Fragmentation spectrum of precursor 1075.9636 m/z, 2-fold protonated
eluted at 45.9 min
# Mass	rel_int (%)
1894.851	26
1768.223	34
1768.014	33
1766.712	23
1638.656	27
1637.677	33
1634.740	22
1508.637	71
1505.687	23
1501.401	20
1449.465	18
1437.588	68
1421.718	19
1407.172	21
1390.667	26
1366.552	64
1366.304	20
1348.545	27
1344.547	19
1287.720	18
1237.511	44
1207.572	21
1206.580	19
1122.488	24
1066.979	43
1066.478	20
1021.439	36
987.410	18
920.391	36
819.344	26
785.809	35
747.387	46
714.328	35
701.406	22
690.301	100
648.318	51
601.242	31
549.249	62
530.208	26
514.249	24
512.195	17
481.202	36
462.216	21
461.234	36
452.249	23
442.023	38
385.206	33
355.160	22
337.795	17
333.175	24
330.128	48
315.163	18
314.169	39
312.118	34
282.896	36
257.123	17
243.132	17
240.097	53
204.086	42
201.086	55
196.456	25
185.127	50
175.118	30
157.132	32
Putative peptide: ALEAEEAAEDTTTEGGDGEQK (confidence 99%)
Modified residues: none
Monoisotopic mass: 2149.9135 Da
Precursor error: -0.4 ppm
Matched intensity: 46%
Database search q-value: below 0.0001
Source protein: Calmodulin regulated spectrin-associated protein 1b (CAMSAP1, A0A671XZ09)
Position in protein: 1208-1228
Species: Sparus aurata
Peak labels:
157.13 a2
185.13 b2
201.09 int EA
243.13 int LE
312.12 int EAE-H2O
314.17 b3
330.13 int EAE
385.21 b4
461.23 y4
514.25 b5
690.30 y7
714.33 b7
819.34 y8
920.39 y9
1021.44 y10
1122.49 y11
1237.51 y12
1348.55 y13-H2O
1366.55 y13
1437.59 y14
1508.64 y15
1637.68 y16
1766.71 y17

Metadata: This one is from Sparus aurata. Experimental condition: material: skin mucus; treatment: hypoxia. Enzyme: trypsin. These spectra were measured on Q Exactive.